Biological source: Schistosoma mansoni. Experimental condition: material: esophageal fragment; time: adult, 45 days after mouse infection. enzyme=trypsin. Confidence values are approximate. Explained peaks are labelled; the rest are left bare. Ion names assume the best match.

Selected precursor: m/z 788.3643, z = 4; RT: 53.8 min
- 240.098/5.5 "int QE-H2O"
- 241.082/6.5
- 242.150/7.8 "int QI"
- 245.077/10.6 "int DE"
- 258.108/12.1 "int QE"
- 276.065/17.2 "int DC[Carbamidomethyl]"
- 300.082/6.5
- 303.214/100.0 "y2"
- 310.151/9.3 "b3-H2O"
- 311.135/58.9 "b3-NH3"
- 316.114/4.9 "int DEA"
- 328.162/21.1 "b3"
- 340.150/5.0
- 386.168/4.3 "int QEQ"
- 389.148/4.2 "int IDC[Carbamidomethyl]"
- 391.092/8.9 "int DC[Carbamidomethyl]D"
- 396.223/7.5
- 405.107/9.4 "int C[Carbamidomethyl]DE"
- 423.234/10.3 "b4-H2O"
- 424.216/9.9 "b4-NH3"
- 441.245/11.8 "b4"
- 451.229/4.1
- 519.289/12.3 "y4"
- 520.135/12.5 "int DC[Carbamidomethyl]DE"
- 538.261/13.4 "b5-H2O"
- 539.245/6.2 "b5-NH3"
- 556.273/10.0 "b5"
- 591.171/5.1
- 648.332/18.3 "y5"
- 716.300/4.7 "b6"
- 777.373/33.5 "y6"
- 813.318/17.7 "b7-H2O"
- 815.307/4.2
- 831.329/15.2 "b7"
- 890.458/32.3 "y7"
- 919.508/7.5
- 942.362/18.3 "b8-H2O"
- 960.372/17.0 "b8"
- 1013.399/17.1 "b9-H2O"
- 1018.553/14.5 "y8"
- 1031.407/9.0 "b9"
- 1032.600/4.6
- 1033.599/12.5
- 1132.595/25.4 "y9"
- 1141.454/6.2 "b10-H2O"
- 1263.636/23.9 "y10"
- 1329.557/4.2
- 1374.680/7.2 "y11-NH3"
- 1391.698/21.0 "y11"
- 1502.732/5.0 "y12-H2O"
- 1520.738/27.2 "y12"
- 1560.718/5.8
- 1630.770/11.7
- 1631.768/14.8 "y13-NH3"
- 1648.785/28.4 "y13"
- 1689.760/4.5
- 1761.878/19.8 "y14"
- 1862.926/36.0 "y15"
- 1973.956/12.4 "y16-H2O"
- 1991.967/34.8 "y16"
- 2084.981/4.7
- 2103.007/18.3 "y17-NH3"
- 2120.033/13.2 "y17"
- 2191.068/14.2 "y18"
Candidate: QAQIDC[Carbamidomethyl]DEAQETLQEQMNKLEETDKR
Confidence in the match: 0.99
PTMs: carbamidomethylation on C6 | Molecular formula: C126H208N38O52S2 | Bond coverage: 21 of 25